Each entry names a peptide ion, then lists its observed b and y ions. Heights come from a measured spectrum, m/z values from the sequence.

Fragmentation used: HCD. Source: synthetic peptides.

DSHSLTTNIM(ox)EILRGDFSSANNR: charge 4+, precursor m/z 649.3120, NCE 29
175.119	3	y1
281.141	2	y5++
289.162	2	y2
324.657	2	y6++
340.125	8	b3
398.191	2	y7++
403.205	12	y3
427.157	10	b4
428.693	6	b8++
474.242	13	y4
485.235	7	b9++
540.241	11	b5
542.595	5	y14+++
543.275	2	b14+++
558.753	3	b10++
561.274	22	y5
562.266	14	y10++
580.290	10	y15+++
618.808	29	y11++
623.274	10	b11++
641.289	13	b6
648.306	15	y6
675.350	39	y12++
739.871	100	y13++
742.337	6	b7
795.374	11	y7
813.389	93	y14++
842.920	2	b15++
856.380	34	b8
869.931	12	y15++
900.433	7	b16++
926.952	3	y16++
967.423	3	y9
969.464	10	b9
973.967	2	b17++
977.476	1	y17++

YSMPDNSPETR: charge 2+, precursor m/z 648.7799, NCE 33
175.119	3	y1
251.103	19	b2
276.167	12	y2
458.212	39	y8++
502.262	14	y4
523.732	9	y9++
589.294	10	y5
703.337	25	y6
818.364	20	y7
915.417	100	y8
1046.457	7	y9
1133.489	7	y10

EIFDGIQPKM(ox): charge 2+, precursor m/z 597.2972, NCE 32
166.053	7	y1
243.134	17	b2
294.148	13	y2
391.201	100	y3
476.234	1	y8++
519.260	11	y4
562.251	3	b5
632.344	3	y5
689.365	21	y6
804.392	21	y7
951.460	26	y8

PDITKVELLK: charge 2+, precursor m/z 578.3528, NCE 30
147.113	78	y1
213.087	100	b2
260.197	26	y2
326.171	33	b3
373.281	8	y3
427.219	21	b4
448.758	7	b8++
472.313	29	y8++
502.324	23	y4
505.300	7	b9++
529.826	32	y9++
555.314	5	b5
601.392	30	y5
654.382	6	b6
729.487	32	y6
830.535	74	y7
896.509	28	b8
943.619	38	y8
1009.593	25	b9
1058.646	28	y9

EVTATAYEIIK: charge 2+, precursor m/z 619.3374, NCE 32
147.113	19	y1
229.118	36	b2
260.197	22	y2
330.166	10	b3
373.281	19	y3
401.203	3	b4
419.239	3	y7++
502.324	17	y4
573.288	6	b6
665.387	43	y5
736.424	65	y6
837.472	100	y7
908.509	49	y8
1009.556	89	y9

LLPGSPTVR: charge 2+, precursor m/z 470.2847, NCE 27
227.175	6	b2
357.201	100	y7++
472.288	4	y4
559.320	4	y5
616.341	8	y6
713.394	32	y7